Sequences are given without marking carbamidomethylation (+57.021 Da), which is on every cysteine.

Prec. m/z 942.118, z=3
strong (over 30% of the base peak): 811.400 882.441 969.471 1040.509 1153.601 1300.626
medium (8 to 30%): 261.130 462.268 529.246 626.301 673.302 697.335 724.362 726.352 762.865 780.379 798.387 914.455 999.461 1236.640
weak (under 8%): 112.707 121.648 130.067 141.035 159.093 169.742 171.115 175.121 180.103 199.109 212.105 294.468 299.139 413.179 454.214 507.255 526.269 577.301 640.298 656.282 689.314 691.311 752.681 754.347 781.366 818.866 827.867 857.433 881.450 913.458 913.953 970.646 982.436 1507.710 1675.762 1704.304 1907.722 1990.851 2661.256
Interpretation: WSPTGPATSNPNSNIM[+15.9949]LASASFDSTVR
Probability: 0.99
Modifications: oxidation on M16; Chemical formula: C120H186N34O43S; Matched intensity: 81%; Protein match: F-box-like/WD repeat-containing protein TBL1X (TBL1X, O60907); Protein positions: 462-488; Taxon: Homo sapiens; Measured neutral mass: 2823.332 Da; Stretches of unproven order: W1-G5, S9-N10, P11-I15, S24-V26
Ions assigned: 159.093 is imm. W; 171.115 is PT-CO internal; 175.121 is y1; 199.109 is PT internal; 212.105 is NP internal; 261.130 is IM[+15.9949] internal; 299.139 is SNP internal; 413.179 is SNPN internal; 454.214 is b4-H2O; 462.268 is y4; 526.269 is PNSNI internal; 529.246 is b5; 577.301 is y5; 626.301 is b6; 673.302 is PNSNIM[+15.9949] internal; 697.335 is b7; 724.362 is y6; 780.379 is b8-H2O; 798.387 is b8; 811.400 is y7; 881.450 is y17-CH4SO²⁺; 882.441 is y8; 913.458 is y17²⁺; 913.953 is y17²⁺ 13C; 914.455 is y17²⁺ 13C2; 969.471 is y9; 982.436 is b10-NH3; 999.461 is b10; 1040.509 is y10; 1153.601 is y11; 1236.640 is y12-CH4SO; 1300.626 is y12; 1507.710 is b15-NH3

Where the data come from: The biological material was derived from Homo sapiens. Enzymatic digestion was performed using trypsin. Fragmentation used: HCD.